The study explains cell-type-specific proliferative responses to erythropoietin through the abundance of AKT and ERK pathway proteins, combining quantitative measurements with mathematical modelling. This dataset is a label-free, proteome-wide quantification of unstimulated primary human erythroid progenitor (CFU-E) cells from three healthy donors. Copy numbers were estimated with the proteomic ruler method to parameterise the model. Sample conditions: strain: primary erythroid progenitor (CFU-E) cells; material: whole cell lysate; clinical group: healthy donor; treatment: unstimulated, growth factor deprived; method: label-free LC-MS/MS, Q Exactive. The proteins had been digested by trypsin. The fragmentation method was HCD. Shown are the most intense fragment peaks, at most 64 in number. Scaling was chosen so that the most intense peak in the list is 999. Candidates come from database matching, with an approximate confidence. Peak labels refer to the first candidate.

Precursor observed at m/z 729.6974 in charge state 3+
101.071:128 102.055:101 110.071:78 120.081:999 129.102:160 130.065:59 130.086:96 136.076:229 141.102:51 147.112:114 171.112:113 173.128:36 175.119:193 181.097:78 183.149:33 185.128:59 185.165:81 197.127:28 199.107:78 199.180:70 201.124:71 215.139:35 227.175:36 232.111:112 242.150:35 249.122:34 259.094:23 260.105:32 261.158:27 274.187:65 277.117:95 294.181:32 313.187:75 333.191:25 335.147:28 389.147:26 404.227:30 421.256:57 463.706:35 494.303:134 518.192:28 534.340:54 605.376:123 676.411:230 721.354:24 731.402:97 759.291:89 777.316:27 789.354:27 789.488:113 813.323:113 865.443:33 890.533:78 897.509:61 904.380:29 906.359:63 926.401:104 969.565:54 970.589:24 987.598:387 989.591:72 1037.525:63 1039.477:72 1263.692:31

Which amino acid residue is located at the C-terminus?
Arginine (R).

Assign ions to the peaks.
[(120.081, "F immonium"), (987.598, "y9"), (676.411, "y6"), (175.119, "y1"), (494.303, "y9++"), (605.376, "y5"), (789.488, "y7"), (171.112, "internal-PT-CO"), (232.111, "a2"), (102.055, "E immonium"), (277.117, "internal-FE"), (759.291, "b7-H2O"), (890.533, "y8"), (199.107, "internal-PT"), (181.097, "internal-PT-H2O"), (274.187, "y2"), (906.359, "b8-H2O"), (185.128, "internal-LA"), (421.256, "y3"), (534.340, "y4"), (215.139, "internal-TL"), (249.122, "internal-TF"), (260.105, "b2"), (1263.692, "y11"), (404.227, "y3-NH3"), (518.192, "b4"), (197.127, "internal-TL-H2O"), (777.316, "b7"), (261.158, "internal-LF"), (389.147, "b3"), (259.094, "internal-EE")]

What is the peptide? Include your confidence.
C[+57.0215]VEETGTFFEPTLAALFVR (99%)

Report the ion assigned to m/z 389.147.
The ion observed at m/z 389.147 is b3. It represents the first 3 residues (CVE), charge 1+.